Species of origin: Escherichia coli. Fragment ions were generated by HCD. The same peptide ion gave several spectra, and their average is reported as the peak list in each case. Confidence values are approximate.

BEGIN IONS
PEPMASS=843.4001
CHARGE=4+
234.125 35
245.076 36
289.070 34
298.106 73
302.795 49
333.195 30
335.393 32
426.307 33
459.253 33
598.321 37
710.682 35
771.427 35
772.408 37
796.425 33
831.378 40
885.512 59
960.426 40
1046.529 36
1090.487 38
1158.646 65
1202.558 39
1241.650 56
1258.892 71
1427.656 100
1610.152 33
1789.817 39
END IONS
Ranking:
1) DAANLLTNC[+57.0215]EIVVDSSQLPQLEEGDYYWK [60%]
Annotation:
m/z 333.195: y2
m/z 598.321: b6
m/z 831.378: y6
m/z 960.426: y7
m/z 1202.558: y9
m/z 1427.656: y11